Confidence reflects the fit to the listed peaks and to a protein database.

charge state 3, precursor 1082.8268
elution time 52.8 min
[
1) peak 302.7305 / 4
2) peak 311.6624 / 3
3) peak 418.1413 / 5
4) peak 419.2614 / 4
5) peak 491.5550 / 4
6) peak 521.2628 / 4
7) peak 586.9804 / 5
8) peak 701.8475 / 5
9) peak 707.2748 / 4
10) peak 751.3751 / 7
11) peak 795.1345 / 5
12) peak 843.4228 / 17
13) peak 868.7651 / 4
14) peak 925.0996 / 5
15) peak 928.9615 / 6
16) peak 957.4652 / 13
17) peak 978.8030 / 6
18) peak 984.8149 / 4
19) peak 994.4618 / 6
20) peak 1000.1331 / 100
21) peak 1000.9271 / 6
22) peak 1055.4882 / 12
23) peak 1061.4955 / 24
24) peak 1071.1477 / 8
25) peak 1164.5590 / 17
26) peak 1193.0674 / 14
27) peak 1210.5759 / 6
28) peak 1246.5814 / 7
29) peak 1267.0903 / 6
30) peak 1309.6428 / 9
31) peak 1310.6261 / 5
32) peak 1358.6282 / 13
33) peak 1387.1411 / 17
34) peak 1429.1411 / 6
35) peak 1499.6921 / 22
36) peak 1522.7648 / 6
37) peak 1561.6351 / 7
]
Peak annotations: [(1246.58, "y12"), (701.85, "y13^2"), (751.38, "y14^2"), (843.42, "y16^2"), (928.96, "y18^2"), (957.47, "y19^2"), (1164.56, "y23^2"), (1193.07, "y24^2"), (1358.63, "y27^2"), (1387.14, "y28^2"), (1499.69, "y30^2"), (1000.13, "y30^3"), (1561.64, "b16"), (1429.14, "b29^2"), (1061.50, "precursor-CH4SO^3")]
Possible identities:
#1 M(+15.99)TPQGPSM(+15.99)GPPGYGGNPSVRPGLAQSGMDQSR (fairly high)
Elemental formula: C133H212N42O47S3 | Calculated monoisotopic mass: 3245.4652 Da | Precursor error: -2.0 ppm | Bond coverage: 12 of 31 | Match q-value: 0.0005 | Protein: SWI/SNF-related matrix-associated actin-dependent regulator of chromatin subfamily D member 1 (Smarcd1, Q61466) | Protein's organism: Mus musculus

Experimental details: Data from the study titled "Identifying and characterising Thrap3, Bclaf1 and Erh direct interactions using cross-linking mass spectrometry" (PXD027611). The sample originates from Mus musculus. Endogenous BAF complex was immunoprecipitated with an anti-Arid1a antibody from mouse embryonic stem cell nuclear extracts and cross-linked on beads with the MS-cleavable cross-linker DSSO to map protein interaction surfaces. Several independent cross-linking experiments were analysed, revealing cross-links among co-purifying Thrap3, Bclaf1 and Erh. Conditions of this sample: strain: mouse embryonic stem cells; material: nuclear extract; treatment: DSSO cross-linking; extract: anti-ARID1A immunoprecipitation, high-pH reversed-phase fractionated. Proteins were digested with trypsin. Spectra from Orbitrap Fusion Lumos, fragmentation method CID.